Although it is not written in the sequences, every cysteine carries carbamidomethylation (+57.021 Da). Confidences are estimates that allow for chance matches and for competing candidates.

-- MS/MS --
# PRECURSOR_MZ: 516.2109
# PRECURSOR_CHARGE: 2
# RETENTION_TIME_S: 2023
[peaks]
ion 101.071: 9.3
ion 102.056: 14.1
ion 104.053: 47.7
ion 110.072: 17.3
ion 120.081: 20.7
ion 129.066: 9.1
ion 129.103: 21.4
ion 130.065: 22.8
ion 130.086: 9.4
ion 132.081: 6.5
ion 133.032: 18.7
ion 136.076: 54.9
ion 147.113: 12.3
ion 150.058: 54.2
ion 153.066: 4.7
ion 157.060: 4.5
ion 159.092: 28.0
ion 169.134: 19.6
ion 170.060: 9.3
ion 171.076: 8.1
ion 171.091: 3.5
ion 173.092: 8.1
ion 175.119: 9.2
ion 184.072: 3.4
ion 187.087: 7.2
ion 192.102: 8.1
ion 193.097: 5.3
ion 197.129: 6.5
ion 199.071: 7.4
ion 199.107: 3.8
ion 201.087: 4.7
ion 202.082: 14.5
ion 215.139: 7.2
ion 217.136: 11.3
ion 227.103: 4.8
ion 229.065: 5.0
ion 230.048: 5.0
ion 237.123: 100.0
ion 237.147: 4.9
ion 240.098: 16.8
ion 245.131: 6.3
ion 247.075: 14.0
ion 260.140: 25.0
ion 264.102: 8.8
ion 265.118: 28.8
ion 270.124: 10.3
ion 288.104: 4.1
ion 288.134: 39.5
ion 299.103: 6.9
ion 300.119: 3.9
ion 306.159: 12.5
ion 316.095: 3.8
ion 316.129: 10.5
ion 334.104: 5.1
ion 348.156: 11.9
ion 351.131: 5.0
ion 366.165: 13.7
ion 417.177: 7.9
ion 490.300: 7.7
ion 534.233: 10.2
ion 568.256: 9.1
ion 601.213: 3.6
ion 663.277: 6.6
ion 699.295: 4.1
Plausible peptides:
1) TYTWESNM (highly likely, 95%)
PTMs: none; Chemical formula: C45H62N10O16S; Calculated mass: 1030.4066 Da; Mass error: +0.6 ppm; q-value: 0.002; Measured neutral mass: 1030.407 Da
Fragment ions: 237.123 a2 | 136.076 immonium Y | 150.058 y1 | 104.053 immonium M | 288.134 TW internal | 265.118 b2 | 159.092 immonium W | 260.140 TW-CO internal | 202.082 SN internal | 102.056 immonium E | 247.075 y2-NH3 | 366.165 b3 | 348.156 b3-H2O | 316.129 WE internal | 270.124 TW-H2O internal | 534.233 b4-H2O | 264.102 y2 | 417.177 TWE internal | 663.277 b5-H2O | 334.104 y3-NH3 | 351.131 y3 | 184.072 SN-H2O internal

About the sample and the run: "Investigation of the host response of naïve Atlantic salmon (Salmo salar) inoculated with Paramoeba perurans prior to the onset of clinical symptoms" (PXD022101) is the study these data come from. Biological source: Salmo salar. The digesting enzyme was trypsin. Spectra from Q Exactive, fragmentation method HCD.